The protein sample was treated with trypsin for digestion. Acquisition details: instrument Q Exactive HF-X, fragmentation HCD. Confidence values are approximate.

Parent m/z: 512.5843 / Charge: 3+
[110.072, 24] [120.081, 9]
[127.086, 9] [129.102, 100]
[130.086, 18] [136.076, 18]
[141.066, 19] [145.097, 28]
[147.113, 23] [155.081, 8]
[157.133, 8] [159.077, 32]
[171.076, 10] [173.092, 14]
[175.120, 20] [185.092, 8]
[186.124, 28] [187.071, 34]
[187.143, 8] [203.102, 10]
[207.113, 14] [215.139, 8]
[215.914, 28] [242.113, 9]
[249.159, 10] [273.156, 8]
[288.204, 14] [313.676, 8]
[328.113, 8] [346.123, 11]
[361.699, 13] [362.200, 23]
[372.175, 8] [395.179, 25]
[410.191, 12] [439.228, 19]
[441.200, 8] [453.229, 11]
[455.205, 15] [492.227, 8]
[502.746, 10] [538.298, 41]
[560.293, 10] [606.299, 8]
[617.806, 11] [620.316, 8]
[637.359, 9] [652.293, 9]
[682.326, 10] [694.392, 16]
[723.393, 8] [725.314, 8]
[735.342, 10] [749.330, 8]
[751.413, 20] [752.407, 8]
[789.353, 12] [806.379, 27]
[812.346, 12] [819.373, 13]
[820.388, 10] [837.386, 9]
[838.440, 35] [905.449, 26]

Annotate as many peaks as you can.
y1 +K = 147.113, y4 +NC[+57.0215]A = 492.227, y5 +K = 620.316, y6 +D = 735.342, y7 +A = 806.379, y8 +V = 905.449, y8^2 = 453.229, y10^2 +TI = 560.293, y11^2 +D = 617.806, y12^2 +E = 682.326, b2 +AT = 173.092, y1-H2O = 129.102, y1-NH3 = 130.086, y7-NH3 = 789.353, y7-NH3^2 = 395.179, b2-H2O = 155.081, a2 = 145.097, internal-TED-H2O = 328.113, internal-TED = 346.123

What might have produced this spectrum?
ATEDTIVADKNC[+57.0215]AK 0.99

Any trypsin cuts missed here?
Count: 1. Location: after K10.

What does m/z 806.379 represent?
m/z 806.379 is due to y7, that is, the last 7 residues (ADKNCAK), charge 1+.